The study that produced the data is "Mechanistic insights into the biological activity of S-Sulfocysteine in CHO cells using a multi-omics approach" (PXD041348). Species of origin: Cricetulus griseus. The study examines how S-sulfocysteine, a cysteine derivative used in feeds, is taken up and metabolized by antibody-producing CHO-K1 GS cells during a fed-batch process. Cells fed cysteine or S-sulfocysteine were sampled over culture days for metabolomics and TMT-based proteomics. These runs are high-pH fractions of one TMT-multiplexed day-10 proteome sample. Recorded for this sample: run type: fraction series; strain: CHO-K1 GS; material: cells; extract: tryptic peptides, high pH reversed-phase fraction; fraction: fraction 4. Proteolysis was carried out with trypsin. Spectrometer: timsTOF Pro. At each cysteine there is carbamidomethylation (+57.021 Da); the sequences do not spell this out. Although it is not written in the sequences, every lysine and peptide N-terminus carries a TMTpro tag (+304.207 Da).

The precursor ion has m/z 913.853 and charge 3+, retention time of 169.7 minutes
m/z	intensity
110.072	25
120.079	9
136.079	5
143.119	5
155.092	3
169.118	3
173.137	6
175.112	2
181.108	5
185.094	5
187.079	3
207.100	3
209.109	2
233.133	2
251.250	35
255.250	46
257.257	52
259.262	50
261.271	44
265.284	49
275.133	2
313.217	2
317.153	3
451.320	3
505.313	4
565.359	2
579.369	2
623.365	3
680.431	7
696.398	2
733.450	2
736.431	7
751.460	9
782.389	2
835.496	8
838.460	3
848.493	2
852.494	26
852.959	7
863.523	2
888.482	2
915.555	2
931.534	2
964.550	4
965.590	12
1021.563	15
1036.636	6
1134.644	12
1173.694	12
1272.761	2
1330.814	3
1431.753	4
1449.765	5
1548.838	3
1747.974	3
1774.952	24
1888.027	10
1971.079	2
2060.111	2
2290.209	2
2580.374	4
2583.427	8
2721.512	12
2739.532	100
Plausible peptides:
#1 NFGIVEGLMTTVHAITATQK [99%]
Elemental formula: C110[13C]14H205N27[15N]4O35S; Calculated monoisotopic mass: 2738.5286 Da; Matched intensity: 43%; Backbone bonds with an ion: 14 of 19; Residues whose order the peaks leave open: N1-I4, M9-T11
Peak identities: immonium H 110.072; immonium F 120.079; y(1) 451.320; y(2) 579.369; y(3) 680.431; y(4)-H2O 733.450; b(4) 736.431; y(4) 751.460; b(5) 835.496; y(5) 852.494; b(6) 964.550; y(6) 965.590; b(7) 1021.563; y(7) 1036.636; b(8) 1134.644; y(8) 1173.694; y(9) 1272.761; b(11)-H2O 1449.765; b(12)-H2O 1548.838; b(14) 1774.952; b(15) 1888.027; b(16)-H2O 1971.079; b(17) 2060.111; precursor 2739.532